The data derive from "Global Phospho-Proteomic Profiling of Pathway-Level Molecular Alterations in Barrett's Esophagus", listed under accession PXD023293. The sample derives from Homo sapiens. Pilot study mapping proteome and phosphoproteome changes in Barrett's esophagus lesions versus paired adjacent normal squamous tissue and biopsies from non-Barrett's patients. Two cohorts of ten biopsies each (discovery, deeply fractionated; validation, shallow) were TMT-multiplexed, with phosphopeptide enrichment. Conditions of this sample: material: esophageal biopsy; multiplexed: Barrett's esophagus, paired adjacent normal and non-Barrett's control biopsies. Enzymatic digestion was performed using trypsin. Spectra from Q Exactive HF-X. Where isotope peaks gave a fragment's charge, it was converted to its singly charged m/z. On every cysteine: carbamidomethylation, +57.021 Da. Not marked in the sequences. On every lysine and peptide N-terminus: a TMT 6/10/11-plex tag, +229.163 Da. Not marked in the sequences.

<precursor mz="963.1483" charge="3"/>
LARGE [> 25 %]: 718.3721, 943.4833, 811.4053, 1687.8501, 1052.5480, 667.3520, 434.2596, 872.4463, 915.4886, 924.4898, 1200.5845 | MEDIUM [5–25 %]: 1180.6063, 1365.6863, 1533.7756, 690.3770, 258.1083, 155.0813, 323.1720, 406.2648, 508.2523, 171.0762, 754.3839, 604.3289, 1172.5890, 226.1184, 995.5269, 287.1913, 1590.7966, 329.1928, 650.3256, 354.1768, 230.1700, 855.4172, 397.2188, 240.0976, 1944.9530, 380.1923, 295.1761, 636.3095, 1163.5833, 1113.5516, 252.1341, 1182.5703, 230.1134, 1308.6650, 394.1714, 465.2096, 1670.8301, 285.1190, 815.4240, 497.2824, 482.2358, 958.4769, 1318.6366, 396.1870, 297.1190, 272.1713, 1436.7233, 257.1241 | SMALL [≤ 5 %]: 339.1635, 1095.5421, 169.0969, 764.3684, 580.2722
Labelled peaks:
* 155.0813 = internal PG
* 169.0969 = internal PA
* 171.0762 = internal P[+15.9949]G
* 226.1184 = internal PGA
* 230.1700 = intact tag
* 240.0976 = internal P[+15.9949]GS-H2O
* 252.1341 = internal PGP
* 257.1241 = internal QQ
* 258.1083 = internal P[+15.9949]GS
* 272.1713 = y2
* 285.1190 = internal P[+15.9949]GN
* 287.1913 = b1
* 323.1720 = internal PGPA
* 329.1928 = y3
* 339.1635 = internal PGAP[+15.9949]
* 354.1768 = internal PAGQ
* 380.1923 = internal PGPAG
* 396.1870 = internal PGAP[+15.9949]G
* 406.2648 = a2
* 434.2596 = b2
* 482.2358 = internal PAGQQ
* 497.2824 = y5
* 508.2523 = internal PGPAGQ
* 604.3289 = b4
* 650.3256 = y7-NH3
* 667.3520 = y7
* 690.3770 = a5
* 718.3721 = b5
* 754.3839 = y8
* 811.4053 = y9
* 815.4240 = b6
* 855.4172 = b7-NH3
* 872.4463 = b7
* 915.4886 = a8
* 924.4898 = y10
* 943.4833 = b8
* 995.5269 = y11
* 1052.5480 = y12
* 1095.5421 = b10-H2O
* 1113.5516 = b10
* 1163.5833 = y13-NH3
* 1172.5890 = a11
* 1180.6063 = y13
* 1182.5703 = b11-H2O
* 1200.5845 = b11
* 1308.6650 = y14
* 1365.6863 = y15
* 1436.7233 = y16
* 1533.7756 = y17
* 1590.7966 = y18
* 1670.8301 = y19-NH3
* 1687.8501 = y19
* 1944.9530 = y22
Proposed peptides:
1. GFP[+15.9949]GNPGAP[+15.9949]GSPGPAGQQGAIGSP[+15.9949]GPAGPR	more likely than not, 75%